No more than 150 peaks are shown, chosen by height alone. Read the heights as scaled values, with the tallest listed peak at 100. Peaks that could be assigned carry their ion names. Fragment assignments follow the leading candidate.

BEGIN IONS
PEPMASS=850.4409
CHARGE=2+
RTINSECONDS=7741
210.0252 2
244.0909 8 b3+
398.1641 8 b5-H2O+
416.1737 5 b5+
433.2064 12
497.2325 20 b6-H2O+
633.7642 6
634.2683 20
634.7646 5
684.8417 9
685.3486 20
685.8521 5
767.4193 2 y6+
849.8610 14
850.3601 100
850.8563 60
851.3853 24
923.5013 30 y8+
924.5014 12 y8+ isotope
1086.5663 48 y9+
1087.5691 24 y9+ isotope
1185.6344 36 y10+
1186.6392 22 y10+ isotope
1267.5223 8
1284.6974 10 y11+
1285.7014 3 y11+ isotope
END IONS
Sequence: GADATVVYGVNHDILR
Probability correct: 0.90
PTMs: none
Mass error: -1.0 ppm
Cleavages seen: 6 of 15

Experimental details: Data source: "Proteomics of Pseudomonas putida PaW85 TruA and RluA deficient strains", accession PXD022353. The specimen is from Pseudomonas putida KT2440. Sample details: strain: PaW85 (KT2440 isogenic); material: whole cells; genotype: rluA deletion; medium: M9 glucose + casamino acids; time: mid-log phase. For digestion, trypsin was used. Spectra from LTQ Orbitrap XL.